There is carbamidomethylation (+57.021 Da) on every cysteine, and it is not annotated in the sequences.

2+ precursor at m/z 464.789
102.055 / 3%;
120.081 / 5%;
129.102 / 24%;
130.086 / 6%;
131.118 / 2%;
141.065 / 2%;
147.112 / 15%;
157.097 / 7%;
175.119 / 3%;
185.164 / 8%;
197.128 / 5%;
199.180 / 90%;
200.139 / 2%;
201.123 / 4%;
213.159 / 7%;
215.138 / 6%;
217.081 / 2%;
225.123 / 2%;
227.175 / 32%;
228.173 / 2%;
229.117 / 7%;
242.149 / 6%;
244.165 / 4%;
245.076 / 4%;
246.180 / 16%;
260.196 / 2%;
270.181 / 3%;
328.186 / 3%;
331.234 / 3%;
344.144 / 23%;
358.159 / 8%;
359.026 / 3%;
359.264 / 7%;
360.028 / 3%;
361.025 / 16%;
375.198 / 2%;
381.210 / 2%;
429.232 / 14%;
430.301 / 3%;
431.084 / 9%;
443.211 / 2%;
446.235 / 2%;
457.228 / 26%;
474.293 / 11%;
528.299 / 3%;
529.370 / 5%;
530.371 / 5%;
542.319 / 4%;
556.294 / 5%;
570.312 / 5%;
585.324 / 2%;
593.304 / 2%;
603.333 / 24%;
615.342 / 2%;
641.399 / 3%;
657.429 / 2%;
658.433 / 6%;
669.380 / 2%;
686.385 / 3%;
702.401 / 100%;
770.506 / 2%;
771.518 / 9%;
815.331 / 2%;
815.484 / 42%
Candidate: ILVEDIVK
Estimated confidence: very high, 99%
Modified residues: none | Calculated mass: 927.5641 Da | Share of listed intensity explained: 75% | Cleavages seen: 7 of 7 | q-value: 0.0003
Peaks accounted for:
y1	147.112
y2	246.180
y3	359.264
y4	474.293
y5	603.333
y6	702.401
y7	815.484
b2	227.175
b5	570.312
y1-H2O	129.102
y1-NH3	130.086
y5-H2O	585.324
a2	199.180
a5	542.319
internal LV-CO	185.164
internal VE-CO	201.123
internal LV	213.159
internal ED-CO	217.081
internal VE	229.117
internal ED	245.076
internal DIV	328.186
internal VED	344.144
internal EDI	358.159
internal LVED	457.228
imm. E	102.055
Probable co-eluting peptide: GVLQVVAIK, 2+, precursor 463.81. Ions: b2 157.097, y2 260.196, b3 270.181, y3 331.234, y4 430.301, y5 529.370, y6 657.429, y7 770.506

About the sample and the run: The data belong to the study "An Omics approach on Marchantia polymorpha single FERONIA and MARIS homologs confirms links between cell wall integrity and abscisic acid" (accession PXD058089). Sample origin: Marchantia polymorpha. Recorded for this sample: run type: fraction series; material: thallus with rhizoids; pooled conditions: Tak-1, Tak-2, Mpfer-1, Mpmri-1; extract: strong cation exchange fractionation; fraction: SCX fraction 6. The sample was digested using trypsin. Fragmentation by HCD; spectra measured on Q Exactive Plus.